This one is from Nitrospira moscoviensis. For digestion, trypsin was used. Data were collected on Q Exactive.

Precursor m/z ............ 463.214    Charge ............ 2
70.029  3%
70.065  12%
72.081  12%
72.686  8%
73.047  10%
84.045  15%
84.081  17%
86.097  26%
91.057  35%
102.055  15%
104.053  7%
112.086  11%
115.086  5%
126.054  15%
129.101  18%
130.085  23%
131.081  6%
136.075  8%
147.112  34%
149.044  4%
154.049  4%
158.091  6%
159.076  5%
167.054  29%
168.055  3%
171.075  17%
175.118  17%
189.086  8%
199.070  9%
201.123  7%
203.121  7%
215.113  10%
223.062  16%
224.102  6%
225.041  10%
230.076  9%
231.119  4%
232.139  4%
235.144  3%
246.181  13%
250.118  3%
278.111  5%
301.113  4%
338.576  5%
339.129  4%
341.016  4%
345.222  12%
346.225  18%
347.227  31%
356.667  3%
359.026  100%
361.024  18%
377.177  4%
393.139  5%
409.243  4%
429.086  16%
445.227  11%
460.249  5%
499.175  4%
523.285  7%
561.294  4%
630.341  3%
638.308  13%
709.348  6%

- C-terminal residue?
  Lysine (K).

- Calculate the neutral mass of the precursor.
  The m/z less the proton mass (1.00728), all multiplied by 2, is 924.413 Da.

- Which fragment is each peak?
  147.11 = y1 +K | 246.18 = y2 +V | 409.24 = y3 +Y | 523.29 = y4 +N | 638.31 = y5 +D | 709.35 = y6 +A | 129.10 = y1-H2O | 130.09 = y1-NH3 | 199.07 = b2-H2O | 499.18 = b5-H2O | 102.06 = a1 | 189.09 = a2 | 301.11 = int ADN | 377.18 = int NYV | 393.14 = int DNY | 72.08 = immonium V | 84.05 = immonium E-H2O | 84.08 = immonium K-NH3 | 136.08 = immonium Y

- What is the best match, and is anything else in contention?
  ESADNYVK, probability 0.99

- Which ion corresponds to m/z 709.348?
  Assignment for m/z 709.348: y6, i.e. the last 6 residues (ADNYVK), charge 1+.

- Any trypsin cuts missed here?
  Count: 0.